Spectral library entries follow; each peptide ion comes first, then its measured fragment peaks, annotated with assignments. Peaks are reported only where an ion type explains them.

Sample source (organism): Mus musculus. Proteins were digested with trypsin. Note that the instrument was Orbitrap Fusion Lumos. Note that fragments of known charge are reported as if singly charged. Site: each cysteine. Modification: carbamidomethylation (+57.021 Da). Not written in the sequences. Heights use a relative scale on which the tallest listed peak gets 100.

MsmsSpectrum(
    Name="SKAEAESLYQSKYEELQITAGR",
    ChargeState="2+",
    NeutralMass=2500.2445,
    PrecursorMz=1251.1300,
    peaks=[(703.327, 17, "b7+"), (758.451, 22, "y7+"), (816.410, 64, "b8+"), (979.472, 16, "b9+"), (1016.526, 14, "y9+"), (1108.040, 16, "y19++"), (1143.566, 61, "y20++"), (1179.604, 47, "y10+"), (1307.691, 24, "y11+"), (1322.663, 30, "b12+"), (1394.724, 100, "y12+"), (1485.729, 22, "b13+"), (1522.778, 96, "y13+"), (1614.757, 15, "b14+"), (1685.849, 84, "y14+"), (1743.793, 25, "b15+"), (1885.972, 46, "y16+")]
)
Confidence in the match: 99%